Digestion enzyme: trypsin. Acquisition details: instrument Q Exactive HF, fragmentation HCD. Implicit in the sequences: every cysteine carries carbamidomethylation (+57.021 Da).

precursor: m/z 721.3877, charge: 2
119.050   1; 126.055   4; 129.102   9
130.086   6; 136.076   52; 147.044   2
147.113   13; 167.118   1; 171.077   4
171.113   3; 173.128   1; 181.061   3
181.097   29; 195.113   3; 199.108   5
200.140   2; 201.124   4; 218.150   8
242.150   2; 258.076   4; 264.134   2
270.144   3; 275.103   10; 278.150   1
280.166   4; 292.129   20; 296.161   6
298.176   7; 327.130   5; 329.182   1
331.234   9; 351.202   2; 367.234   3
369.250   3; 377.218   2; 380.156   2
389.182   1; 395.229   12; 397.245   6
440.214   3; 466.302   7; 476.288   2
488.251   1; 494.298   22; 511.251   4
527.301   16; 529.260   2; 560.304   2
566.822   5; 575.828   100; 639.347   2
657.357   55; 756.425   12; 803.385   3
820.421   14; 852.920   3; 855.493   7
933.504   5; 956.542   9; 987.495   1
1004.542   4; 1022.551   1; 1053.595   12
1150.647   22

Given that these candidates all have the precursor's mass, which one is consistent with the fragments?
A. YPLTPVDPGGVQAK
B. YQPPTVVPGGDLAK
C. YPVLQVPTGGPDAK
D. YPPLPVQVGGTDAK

YQPPTVVPGGDLAK, choice B. How many b and y ions does each candidate match? 2 for A, 15 for B, 2 for C and 2 for D.

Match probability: 0.99
Fragment ions:
mz,ion
129.102,y1-H2O
130.086,y1-NH3
136.076,imm Y
147.113,y1
167.118,internal PP-CO
171.113,internal PT-CO
181.097,internal PT-H2O
195.113,internal PP
199.108,internal PT
200.140,y2-H2O
201.124,y2-NH3
218.150,y2
264.134,a2
275.103,b2-NH3
278.150,internal PPT-H2O
280.166,internal PTV-H2O
292.129,b2
296.161,internal PPT
298.176,internal PTV
327.130,internal PGGD
329.182,y7++
331.234,y3
389.182,b3
395.229,internal PPTV
397.245,internal PTVV
440.214,internal PGGDL
494.298,internal PPTVV
511.251,internal PGGDLA
527.301,y11++
560.304,y6
566.822,y12-H2O++
575.828,y12++
639.347,y7-H2O
657.357,y7
756.425,y8
855.493,y9
956.542,y10
1053.595,y11
1150.647,y12